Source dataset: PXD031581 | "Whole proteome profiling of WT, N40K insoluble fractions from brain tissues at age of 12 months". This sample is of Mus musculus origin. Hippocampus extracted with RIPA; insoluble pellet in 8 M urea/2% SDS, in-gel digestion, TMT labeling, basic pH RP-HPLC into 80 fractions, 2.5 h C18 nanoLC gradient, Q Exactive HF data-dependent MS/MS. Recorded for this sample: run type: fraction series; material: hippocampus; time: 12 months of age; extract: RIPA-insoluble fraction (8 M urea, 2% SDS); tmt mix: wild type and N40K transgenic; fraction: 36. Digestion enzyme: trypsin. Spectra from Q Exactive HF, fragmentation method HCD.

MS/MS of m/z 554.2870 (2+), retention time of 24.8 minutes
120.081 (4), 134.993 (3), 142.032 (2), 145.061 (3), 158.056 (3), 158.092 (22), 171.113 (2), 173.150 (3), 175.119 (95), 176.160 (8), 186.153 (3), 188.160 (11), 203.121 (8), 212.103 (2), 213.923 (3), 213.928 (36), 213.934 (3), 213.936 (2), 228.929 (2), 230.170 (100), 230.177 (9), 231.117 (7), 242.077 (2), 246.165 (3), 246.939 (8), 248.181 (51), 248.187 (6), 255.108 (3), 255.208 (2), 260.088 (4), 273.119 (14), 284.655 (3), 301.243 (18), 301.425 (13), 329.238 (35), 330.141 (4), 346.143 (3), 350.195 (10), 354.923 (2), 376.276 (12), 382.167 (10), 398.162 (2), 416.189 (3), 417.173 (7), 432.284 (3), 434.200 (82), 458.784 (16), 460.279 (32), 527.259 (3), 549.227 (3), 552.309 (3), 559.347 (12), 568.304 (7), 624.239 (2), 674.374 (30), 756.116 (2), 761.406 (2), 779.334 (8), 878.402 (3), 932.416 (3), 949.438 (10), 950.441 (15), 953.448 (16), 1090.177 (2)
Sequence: [TMT6plex]-VMVDSGDR - 99%
Molecular formula: C42[13C]4H79N12[15N]O16S
Theoretical neutral mass: 1106.5593 Da
Mass error: +0.1 ppm
Intensity explained: 62%
Bonds covered: 6 of 7
Source protein: Ral GTPase-activating protein subunit beta (Ralgapb, Q8BQZ4)
Precursor neutral mass: 1106.559 Da
Interpreted peaks: 175.119: y1, 434.200: y4, 549.227: y5, 779.334: y7, 329.238: b1, 460.279: b2, 559.347: b3, 674.374: b4, 761.406: b5, 158.092: y1-NH3, 273.119: y2-NH3, 330.141: y3-NH3, 416.189: y4-H2O, 417.173: y4-NH3, 301.243: a1, 432.284: a2, 145.061: internal SG, 203.121: internal MV-CO, 231.117: internal MV, 242.077: internal DSG-H2O, 260.088: internal DSG, 346.143: internal MVD, 230.170: intact tag